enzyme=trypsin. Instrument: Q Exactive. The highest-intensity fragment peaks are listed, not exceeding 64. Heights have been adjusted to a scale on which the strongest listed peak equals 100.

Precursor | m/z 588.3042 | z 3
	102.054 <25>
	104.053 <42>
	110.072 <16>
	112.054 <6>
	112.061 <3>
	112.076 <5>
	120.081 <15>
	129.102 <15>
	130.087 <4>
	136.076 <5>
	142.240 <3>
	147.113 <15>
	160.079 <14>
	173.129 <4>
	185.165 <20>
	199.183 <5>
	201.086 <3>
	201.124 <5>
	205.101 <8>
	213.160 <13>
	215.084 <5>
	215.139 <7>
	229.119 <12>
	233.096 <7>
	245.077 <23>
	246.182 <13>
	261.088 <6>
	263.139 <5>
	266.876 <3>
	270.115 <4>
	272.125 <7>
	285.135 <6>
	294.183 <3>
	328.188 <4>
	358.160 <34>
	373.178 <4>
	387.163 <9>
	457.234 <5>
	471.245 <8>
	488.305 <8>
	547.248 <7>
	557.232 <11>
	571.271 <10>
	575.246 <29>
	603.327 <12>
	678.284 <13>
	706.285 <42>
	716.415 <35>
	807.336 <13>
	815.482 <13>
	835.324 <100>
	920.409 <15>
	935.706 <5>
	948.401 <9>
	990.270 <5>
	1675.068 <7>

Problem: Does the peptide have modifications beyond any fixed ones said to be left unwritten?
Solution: No, nothing to report.

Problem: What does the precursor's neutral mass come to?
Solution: 1761.891 Da, where the mass equals 3 times (m/z − 1.00728).

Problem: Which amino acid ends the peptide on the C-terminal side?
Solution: K, that is, lysine.

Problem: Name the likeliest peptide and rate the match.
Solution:
#1 RDDSTMELVLDEIVK - near certain

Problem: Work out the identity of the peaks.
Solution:
y1: 147.113
y2: 246.182
y4: 488.305
y5: 603.327
y6: 716.415
y7: 815.482
b3: 387.163
b5: 575.246
b6: 706.285
b7: 835.324
b8: 948.401
y1-H2O: 129.102
y1-NH3: 130.087
b5-H2O: 557.232
a5: 547.248
a6: 678.284
a8: 920.409
LV-CO internal: 185.165
LD-CO internal: 201.124
TM-CO internal: 205.101
LV internal: 213.160
TM-H2O internal: 215.084
LD internal: 229.119
TM internal: 233.096
DE internal: 245.077
ME internal: 261.088
VLD internal: 328.188
LDE internal: 358.160
LDEI internal: 471.245
immonium E: 102.054
immonium M: 104.053

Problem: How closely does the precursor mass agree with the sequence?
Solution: Against the calculated m/z of 588.3012, the error is +5.0 ppm.